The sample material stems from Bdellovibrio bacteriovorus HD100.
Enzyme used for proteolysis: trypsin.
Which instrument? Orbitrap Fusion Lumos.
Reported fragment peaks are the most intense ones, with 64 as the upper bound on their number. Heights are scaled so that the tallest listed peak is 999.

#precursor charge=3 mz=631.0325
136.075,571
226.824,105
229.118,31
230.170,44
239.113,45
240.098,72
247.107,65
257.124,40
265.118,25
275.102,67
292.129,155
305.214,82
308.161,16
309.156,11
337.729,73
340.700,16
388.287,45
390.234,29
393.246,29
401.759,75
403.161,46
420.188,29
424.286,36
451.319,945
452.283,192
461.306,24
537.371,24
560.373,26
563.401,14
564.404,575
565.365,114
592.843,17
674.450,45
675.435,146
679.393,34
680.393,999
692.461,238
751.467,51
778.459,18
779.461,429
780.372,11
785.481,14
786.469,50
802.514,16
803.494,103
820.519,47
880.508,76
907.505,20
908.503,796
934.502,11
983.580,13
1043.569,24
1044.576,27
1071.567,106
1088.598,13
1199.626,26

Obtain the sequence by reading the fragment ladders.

The precursor has m/z 631.0325 and charge 3+, which gives a neutral mass of 1890.076 Da.

Reading from the C-terminal end, the y series starts at water plus a proton (19.018):
y1 451.319: +432.301 = K(+304.21)
y2 564.404: +113.085 = L/I
y3 692.461: +128.057 = Q
y4 820.519: +128.058 = Q
y5 983.580: +163.061 = Y
Difference between MH+ and the last y ion: 907.50 = a stretch of undetermined residues

b series | from N-terminus | start H+ (1.007):
b1 452.283: +451.276 = F with the terminal +304.21
b2 565.365: +113.082 = L/I
b3 680.393: +115.028 = D
b4 779.461: +99.068 = V
b5 908.503: +129.042 = E
b6 1071.567: +163.064 = Y
b7 1199.626: +128.059 = Q
From the final b ion to the full peptide (MH+, water subtracted): 673.45 = a stretch of undetermined residues

Peptide: [TMTpro]-FLDVEYQQLK[TMTpro] | calculated mass: 1890.075 Da. The masses do not tell L from I, so that choice is not read from the ladders.

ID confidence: very high
Peak annotations:
- 136.075: imm(Y)
- 229.118: internal LD
- 257.124: internal QQ
- 292.129: internal YQ
- 305.214: tag ion
- 420.188: internal YQQ
- 424.286: a1
- 451.319: y1
- 452.283: b1
- 537.371: a2
- 564.404: y2
- 565.365: b2
- 674.450: y3-H2O
- 675.435: y3-NH3
- 680.393: b3
- 692.461: y3
- 751.467: a4
- 779.461: b4
- 802.514: y4-H2O
- 803.494: y4-NH3
- 820.519: y4
- 880.508: a5
- 908.503: b5
- 983.580: y5
- 1043.569: a6
- 1044.576: a6 13C
- 1071.567: b6
- 1199.626: b7